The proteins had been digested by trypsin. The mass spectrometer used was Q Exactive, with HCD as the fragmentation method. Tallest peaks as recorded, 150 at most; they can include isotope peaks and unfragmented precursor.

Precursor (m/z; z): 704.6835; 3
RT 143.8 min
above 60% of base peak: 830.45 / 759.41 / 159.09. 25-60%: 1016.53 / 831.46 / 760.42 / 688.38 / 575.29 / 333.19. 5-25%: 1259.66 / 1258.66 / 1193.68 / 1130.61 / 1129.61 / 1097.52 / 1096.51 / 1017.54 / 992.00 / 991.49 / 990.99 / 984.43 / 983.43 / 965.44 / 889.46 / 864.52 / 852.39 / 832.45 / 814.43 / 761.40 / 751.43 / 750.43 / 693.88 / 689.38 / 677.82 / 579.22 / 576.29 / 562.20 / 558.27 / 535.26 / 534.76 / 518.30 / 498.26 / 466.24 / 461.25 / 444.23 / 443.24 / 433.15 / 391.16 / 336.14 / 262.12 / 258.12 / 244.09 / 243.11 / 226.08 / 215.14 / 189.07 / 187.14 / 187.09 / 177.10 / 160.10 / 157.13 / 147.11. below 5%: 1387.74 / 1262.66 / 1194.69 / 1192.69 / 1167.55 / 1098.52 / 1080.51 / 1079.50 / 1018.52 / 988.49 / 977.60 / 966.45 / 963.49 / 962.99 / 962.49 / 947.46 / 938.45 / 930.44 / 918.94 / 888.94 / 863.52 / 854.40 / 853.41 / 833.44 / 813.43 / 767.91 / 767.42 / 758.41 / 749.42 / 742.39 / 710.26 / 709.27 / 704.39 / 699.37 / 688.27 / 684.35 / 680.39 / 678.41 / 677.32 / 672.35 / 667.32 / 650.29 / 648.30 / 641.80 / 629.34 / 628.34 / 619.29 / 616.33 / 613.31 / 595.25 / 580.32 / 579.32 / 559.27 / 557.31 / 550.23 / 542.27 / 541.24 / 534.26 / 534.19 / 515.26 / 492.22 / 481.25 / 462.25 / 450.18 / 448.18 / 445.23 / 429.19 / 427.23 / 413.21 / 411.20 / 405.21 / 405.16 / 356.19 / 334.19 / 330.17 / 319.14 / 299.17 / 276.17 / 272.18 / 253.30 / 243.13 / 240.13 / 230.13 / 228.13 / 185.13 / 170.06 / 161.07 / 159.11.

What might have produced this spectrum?
MGFNEFKELWAALNQWK (confidence 99%)

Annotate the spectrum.
y1 = 147.11 | y2 = 333.19 | y3 = 461.25 | y4 = 575.29 | y5 = 688.38 | y6 = 759.41 | y7 = 830.45 | y8 = 1016.53 | y9 = 1129.61 | y10 = 1258.66 | y11²⁺ = 693.88 | y12²⁺ = 767.42 | y15²⁺ = 962.49 | b2 = 189.07 | b3 = 336.14 | b4 = 450.18 | b5 = 579.22 | b8 = 983.43 | b8²⁺ = 492.22 | b9 = 1096.51 | b10²⁺ = 641.80 | b11²⁺ = 677.32 | y3-H2O = 443.24 | y3-NH3 = 444.23 | y4-NH3 = 558.27 | y6-NH3 = 742.39 | y7-NH3 = 813.43 | y12-H2O²⁺ = 758.41 | b4-NH3 = 433.15 | b5-NH3 = 562.20 | b6-NH3 = 709.27 | a2 = 161.07 | int(AL-CO) = 157.13 | int(AL) = 185.13 | int(EL-CO) = 215.14 | int(NE-H2O) = 226.08 | int(LN) = 228.13 | int(WA-CO) = 230.13 | int(NQ) = 243.11 | int(EL) = 243.13 | int(NE) = 244.09 | int(WA) = 258.12 | int(FN) = 262.12 | int(FK) = 276.17 | int(ALN) = 299.17 | int(GFN) = 319.14 | int(LNQ) = 356.19 | int(FNE) = 391.16 | int(EFK) = 405.21 | int(ALNQ) = 427.23 | int(NQW) = 429.19 | int(GFNE) = 448.18 | int(LNQW) = 542.27 | int(KELW) = 557.31 | imm(W) = 159.09 | imm(W) 13C = 160.10 | y2 13C = 334.19 | y3 13C = 462.25 | b11²⁺ 13C = 677.82 | y5 13C = 689.38 | y6 13C = 760.42 | y12²⁺ 13C = 767.91 | y7 13C = 831.46 | y15²⁺ 13C = 962.99 | y15²⁺ 13C2 = 963.49 | b8 13C = 984.43 | y8 13C = 1017.54 | b9 13C = 1097.52 | b9 13C2 = 1098.52 | y9 13C = 1130.61 | y10 13C = 1259.66

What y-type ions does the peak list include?
y1, y2, y3, y4, y5, y6, y7, y8, y9, y10, y11, y12 and y15.

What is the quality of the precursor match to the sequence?
Calculated m/z: 704.6839; error: -0.6 ppm.